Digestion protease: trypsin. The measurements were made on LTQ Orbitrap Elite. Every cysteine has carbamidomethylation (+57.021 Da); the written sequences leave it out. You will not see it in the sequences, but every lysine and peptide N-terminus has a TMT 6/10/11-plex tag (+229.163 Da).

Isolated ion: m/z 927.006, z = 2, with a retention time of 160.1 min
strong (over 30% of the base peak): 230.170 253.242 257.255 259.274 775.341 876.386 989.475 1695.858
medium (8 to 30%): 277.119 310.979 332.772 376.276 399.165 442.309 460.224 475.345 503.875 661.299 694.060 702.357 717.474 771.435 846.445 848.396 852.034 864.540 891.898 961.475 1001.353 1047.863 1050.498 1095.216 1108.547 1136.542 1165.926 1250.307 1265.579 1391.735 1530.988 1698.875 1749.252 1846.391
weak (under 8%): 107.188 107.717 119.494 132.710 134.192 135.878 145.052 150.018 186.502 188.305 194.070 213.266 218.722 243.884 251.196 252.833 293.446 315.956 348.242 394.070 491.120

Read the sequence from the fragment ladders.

The neutral mass of the precursor (m/z 927.006, 2+) is 1851.997 Da.

The y ladder begins at 19.018 (water plus a proton) and is read from the C-terminus:
y1 376.276: +357.258 = K(+229.16)
y2 475.345: +99.069 = V
y4 717.474: +242.129 = perhaps E + L/I (order unknown)
y5 864.540: +147.066 = F
From the last y ion to the whole peptide (MH+): 988.46 = a gap (residues unknown)

The b ions, taken from the N-terminus, build up from a proton (1.007):
b2 460.224: +459.217 = a gap consistent with D + D, after taking off the terminal +229.16
b4 661.299: +201.075 = perhaps N + S (order unknown)
b5 775.341: +114.042 = N
b6 876.386: +101.045 = T
b7 989.475: +113.089 = L/I
b8 1136.542: +147.067 = F
b9 1265.579: +129.037 = E
Last b -> MH+ - H2O (whole peptide): 569.42 = a gap (residues unknown)

Across the two ladders, b 1265.579 to the complement of y 475.345: 113.09 = L/I

Putting the steps together: <459.217><201.075>NTLFELVK. This is not a full sequence. Leu and Ile weigh the same, so both are written L.

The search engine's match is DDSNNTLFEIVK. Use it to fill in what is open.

459.217: [+229.1629]-DD, 459.217 by calculation
201.075: SN, 201.075 by calculation
Peptide mass: 1851.998 Da (calculated).

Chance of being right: 99%
Ion assignments:
230.170: whole tag
376.276: y(1)
460.224: b(2)
475.345: y(2)
661.299: b(4)
717.474: y(4)
775.341: b(5)
848.396: a(6)
864.540: y(5)
876.386: b(6)
961.475: a(7)
989.475: b(7)
1108.547: a(8)
1136.542: b(8)
1265.579: b(9)